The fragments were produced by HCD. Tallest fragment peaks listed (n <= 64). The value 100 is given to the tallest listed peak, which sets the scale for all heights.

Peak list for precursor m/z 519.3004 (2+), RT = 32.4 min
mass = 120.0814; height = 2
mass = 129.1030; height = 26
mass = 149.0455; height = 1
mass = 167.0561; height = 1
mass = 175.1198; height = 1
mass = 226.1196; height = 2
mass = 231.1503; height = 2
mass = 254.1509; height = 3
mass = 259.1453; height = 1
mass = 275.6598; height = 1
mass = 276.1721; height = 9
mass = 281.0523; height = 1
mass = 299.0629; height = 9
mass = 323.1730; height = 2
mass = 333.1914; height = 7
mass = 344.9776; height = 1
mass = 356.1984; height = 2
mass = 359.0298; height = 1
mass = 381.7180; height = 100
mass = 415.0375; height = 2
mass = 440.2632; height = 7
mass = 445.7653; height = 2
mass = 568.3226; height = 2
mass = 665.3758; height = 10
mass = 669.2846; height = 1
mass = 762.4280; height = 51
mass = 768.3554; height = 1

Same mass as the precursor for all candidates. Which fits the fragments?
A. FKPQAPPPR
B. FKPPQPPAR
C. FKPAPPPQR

Choose B, FKPPQPPAR. For the b and y ions, the match counts are 7 for A, 9 for B and 7 for C.

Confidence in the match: 99%
Ion assignments:
y1	175.1198
y4	440.2632
y5	568.3226
y6	665.3758
y6^2+	333.1914
y7	762.4280
y7^2+	381.7180
y8^2+	445.7653
b2	276.1721
b2-NH3	259.1453
b3-NH3	356.1984
int. PQ	226.1196
int. PPQ	323.1730
F immonium	120.0814